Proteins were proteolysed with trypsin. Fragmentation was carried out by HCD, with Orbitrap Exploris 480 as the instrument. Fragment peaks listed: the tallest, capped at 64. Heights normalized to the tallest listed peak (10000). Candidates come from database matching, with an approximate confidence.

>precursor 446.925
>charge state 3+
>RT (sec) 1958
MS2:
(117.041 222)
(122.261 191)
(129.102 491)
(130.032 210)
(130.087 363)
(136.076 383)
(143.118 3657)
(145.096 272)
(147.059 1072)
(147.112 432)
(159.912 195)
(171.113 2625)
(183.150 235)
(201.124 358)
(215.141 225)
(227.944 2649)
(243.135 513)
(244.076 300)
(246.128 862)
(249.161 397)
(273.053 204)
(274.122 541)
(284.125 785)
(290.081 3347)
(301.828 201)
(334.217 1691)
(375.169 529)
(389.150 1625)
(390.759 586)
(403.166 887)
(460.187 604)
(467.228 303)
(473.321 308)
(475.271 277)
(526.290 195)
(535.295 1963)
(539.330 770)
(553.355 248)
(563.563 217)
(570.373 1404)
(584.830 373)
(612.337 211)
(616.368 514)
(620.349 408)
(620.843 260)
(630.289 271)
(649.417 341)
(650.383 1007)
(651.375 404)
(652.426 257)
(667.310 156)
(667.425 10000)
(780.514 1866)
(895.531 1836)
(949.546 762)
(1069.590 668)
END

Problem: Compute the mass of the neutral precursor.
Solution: Mass (neutral) 1337.753 Da, computed as (m/z − 1.00728) × 3.

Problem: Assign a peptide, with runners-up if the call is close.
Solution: {"VAVC[Propionamide]DIPPRGLK": 0.90}

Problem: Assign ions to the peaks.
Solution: 129.102 y1-H2O; 130.087 y1-NH3; 143.118 a2; 147.112 y1; 171.113 b2; 246.128 VC[Propionamide]-CO internal; 274.122 VC[Propionamide] internal; 290.081 C[Propionamide]D internal; 334.217 y6²⁺; 389.150 VC[Propionamide]D internal; 390.759 y7²⁺; 403.166 C[Propionamide]DI internal; 460.187 AVC[Propionamide]D internal; 473.321 y4; 526.290 y9-H2O²⁺; 535.295 y9²⁺; 570.373 y5; 584.830 y10²⁺; 620.349 y11²⁺; 667.425 y6; 780.514 y7; 895.531 y8; 1069.590 y9

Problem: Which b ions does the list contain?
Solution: b2.